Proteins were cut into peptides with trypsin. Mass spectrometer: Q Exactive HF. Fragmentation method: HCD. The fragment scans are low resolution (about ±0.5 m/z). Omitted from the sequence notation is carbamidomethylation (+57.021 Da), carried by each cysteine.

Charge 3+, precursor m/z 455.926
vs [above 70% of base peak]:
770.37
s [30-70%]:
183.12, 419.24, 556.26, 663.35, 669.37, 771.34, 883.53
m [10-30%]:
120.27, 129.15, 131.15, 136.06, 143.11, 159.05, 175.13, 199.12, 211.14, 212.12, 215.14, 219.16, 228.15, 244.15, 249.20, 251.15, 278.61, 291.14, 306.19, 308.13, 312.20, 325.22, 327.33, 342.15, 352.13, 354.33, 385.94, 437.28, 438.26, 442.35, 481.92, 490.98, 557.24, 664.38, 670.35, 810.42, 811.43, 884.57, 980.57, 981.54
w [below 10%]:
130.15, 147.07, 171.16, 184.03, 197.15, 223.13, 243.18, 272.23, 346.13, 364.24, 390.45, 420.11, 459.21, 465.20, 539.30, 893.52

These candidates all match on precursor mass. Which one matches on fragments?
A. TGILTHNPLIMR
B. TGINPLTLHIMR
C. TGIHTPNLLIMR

It's B: TGINPLTLHIMR.

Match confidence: confident
Fragment assignments: 175.13 is y1, 306.19 is y2, 419.24 is y3, 556.26 is y4, 278.61 is y4++, 669.37 is y5, 770.37 is y6, 385.94 is y6++, 883.53 is y7, 442.35 is y7++, 980.57 is y8, 490.98 is y8++, 159.05 is b2, 272.23 is b3, 810.42 is b8, 131.15 is a2, 244.15 is a3, 465.20 is b5-H2O or b9-H2O++, 420.11 is y3 M+1, 557.24 is y4 M+1, 670.35 is y5 M+1, 771.34 is y6 M+1, 884.57 is y7 M+1, 981.54 is y8 M+1